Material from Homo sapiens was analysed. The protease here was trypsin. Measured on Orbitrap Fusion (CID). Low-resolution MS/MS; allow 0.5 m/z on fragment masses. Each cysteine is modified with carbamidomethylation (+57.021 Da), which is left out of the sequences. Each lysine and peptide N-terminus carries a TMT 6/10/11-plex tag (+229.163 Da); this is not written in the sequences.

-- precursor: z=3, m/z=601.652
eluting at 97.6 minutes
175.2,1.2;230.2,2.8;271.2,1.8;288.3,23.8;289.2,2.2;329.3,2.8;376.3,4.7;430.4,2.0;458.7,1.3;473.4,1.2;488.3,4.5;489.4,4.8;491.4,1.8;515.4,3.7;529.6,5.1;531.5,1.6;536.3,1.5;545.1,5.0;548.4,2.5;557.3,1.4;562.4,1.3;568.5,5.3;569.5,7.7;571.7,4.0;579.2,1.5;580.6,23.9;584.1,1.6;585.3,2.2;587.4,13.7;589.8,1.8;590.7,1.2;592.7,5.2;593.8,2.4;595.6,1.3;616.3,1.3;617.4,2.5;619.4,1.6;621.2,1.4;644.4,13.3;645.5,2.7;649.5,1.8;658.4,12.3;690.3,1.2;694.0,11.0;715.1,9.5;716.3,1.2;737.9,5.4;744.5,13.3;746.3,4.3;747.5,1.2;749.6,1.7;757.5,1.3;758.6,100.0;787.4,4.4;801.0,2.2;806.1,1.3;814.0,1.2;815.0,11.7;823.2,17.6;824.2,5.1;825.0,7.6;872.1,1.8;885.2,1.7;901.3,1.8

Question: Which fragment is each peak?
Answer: 288.3 y2 | 488.3 y4 | 617.4 y5 | 746.3 y6 | 545.1 y8++ | 580.6 y9++ | 737.9 y11++ | 329.3 b1 | 515.4 b2 | 644.4 b3 | 529.6 b6++ | 658.4 b8++ | 694.0 b9++ | 758.6 b10++ | 815.0 b11++ | 645.5 b3 isotope | 747.5 y6 isotope

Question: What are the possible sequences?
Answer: VWEAWREEAELR, probability 99%